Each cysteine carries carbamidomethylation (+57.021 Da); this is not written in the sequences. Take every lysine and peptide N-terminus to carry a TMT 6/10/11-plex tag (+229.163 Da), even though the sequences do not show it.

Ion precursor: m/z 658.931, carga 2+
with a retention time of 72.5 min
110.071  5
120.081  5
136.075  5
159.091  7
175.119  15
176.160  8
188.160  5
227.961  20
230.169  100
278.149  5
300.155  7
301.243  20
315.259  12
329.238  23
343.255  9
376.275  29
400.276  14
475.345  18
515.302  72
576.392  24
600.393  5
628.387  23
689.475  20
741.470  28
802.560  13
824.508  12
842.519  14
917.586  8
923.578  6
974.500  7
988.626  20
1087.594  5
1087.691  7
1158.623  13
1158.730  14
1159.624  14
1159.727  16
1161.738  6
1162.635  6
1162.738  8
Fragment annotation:
m/z 230.17: cleaved tag
m/z 300.16: internal ADI
m/z 301.24: a1
m/z 329.24: b1
m/z 376.28: y1
m/z 400.28: b2
m/z 475.35: y2
m/z 515.30: b3
m/z 576.39: y3
m/z 600.39: a4
m/z 628.39: b4
m/z 689.48: y4
m/z 741.47: b5
m/z 802.56: y5
m/z 824.51: b6-H2O
m/z 842.52: b6
m/z 917.59: y6
m/z 923.58: b7-H2O
m/z 988.63: y7
ID: VADILTVK [99%]
Modifications: only the fixed ones
Molecular formula: C55[13C]8H111N11[15N]2O16
Share of listed intensity explained: 70%
Cleavages seen: 7 of 7
Source protein: Aconitate hydratase, mitochondrial (mAcon1, Q9VIE8)
Position in protein: 258-265
Protein's organism: Drosophila melanogaster
Precursor neutral mass: 1315.847 Da

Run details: The sample under study is from Drosophila melanogaster. The sample: material: embryos; time: 18-24 h after egg laying; extract: anti-HA immunoprecipitation; mixed conditions: BRWD3-HA IP and Oregon-R control IP, 3 replicates each. Digest: trypsin. Fragmentation was carried out by HCD, with Orbitrap Fusion as the instrument.